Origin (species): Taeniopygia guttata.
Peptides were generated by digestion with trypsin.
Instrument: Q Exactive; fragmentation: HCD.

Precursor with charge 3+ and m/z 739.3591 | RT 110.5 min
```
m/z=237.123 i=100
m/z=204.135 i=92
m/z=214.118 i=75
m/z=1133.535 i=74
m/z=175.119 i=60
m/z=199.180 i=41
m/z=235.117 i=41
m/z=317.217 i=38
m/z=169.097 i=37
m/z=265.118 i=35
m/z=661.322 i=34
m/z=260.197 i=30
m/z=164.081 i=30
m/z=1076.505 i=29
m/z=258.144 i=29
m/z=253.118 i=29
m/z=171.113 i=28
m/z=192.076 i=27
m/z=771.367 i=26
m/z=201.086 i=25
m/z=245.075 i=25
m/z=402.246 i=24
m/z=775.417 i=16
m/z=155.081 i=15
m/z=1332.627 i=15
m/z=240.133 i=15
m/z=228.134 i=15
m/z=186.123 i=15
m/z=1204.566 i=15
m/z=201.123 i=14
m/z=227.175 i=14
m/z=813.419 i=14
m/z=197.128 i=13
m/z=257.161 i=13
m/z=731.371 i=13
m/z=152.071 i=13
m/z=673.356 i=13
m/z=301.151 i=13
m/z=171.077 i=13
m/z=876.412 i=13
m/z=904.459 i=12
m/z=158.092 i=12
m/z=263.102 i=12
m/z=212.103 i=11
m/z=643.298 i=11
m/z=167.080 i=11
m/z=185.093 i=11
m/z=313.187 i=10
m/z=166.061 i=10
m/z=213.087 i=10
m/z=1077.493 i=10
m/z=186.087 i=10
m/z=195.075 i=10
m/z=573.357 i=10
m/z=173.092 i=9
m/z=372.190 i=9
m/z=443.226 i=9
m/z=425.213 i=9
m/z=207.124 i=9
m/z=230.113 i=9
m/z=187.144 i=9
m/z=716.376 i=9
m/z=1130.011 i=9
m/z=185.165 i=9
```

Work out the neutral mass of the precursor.
Take the m/z, subtract 1.00728, multiply what remains by 3, and you get 2215.055 Da.

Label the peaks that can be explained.
260.20 -> y_2, 187.14 -> y_3^2+, 573.36 -> y_5, 775.42 -> y_7, 904.46 -> y_8, 1076.51 -> y_10, 1133.54 -> y_11, 1204.57 -> y_12, 1332.63 -> y_14, 214.12 -> b_3, 372.19 -> b_5, 443.23 -> b_6, 643.30 -> b_8, 771.37 -> b_10, 425.21 -> b_6-18, 186.12 -> a_3, 186.09 -> AGG internal, 212.10 -> AAS-18 internal, 228.13 -> GIG internal, 230.11 -> AAS internal, 301.15 -> AAAS internal, 313.19 -> IGAA internal

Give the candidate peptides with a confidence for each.
AAAASAAEAGIGAAGGDESDEALLK
Certainty: 99%

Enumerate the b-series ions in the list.
b3, b5, b6, b8 and b10.

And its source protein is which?
26S proteasome non-ATPase regulatory subunit 4 (A0A674HLT1), residues 401 to 425 (shared; other genes: 1).